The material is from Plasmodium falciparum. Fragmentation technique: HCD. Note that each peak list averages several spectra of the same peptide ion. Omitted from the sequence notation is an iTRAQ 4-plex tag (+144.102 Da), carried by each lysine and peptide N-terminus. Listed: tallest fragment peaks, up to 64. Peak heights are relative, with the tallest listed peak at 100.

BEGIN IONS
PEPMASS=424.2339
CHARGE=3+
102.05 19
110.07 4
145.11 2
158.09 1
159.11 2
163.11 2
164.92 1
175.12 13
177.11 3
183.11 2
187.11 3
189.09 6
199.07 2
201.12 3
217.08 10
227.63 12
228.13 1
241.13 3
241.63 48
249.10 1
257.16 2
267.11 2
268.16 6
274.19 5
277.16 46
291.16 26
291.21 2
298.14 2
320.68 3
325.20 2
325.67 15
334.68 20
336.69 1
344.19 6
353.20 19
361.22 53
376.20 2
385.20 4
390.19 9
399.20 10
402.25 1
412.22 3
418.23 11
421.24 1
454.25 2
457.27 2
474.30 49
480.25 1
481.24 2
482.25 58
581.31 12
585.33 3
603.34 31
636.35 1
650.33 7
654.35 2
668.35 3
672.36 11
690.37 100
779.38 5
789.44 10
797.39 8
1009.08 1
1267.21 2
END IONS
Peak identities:
immonium E: 102.05
immonium H: 110.07
cleaved tag: 145.11
y1-17: 158.09
int VS-28: 159.11
y1: 175.12
b2^2: 177.11
int IS-18: 183.11
int VS: 187.11
int SE-28: 189.09
int SE-18: 199.07
int IS: 201.12
int SE: 217.08
b3^2: 241.63
int HE-18: 249.10
y2-17: 257.16
int HE: 267.11
y2: 274.19
b4^2: 291.16
a2: 325.20
b5-18^2: 325.67
b5^2: 334.68
y6-18^2: 336.69
y3-17: 344.19
b2: 353.20
y3: 361.22
b6-18^2: 390.19
b6^2: 399.20
precursor-18^3: 418.23
a3: 454.25
y4-17: 457.27
y4: 474.30
b3: 482.25
b4: 581.31
y5-18: 585.33
y5: 603.34
b5-18: 650.33
b5: 668.35
y6-18: 672.36
y6: 690.37
b6-18: 779.38
y7: 789.44
b6: 797.39
Best match: AHEVSEISVR 99%
PTMs: only the fixed ones; Elemental formula: C51[13C]3H91N16[15N]O18; Calculated mass: 1269.6799 Da; Order not fixed by the main ion series: A1-H2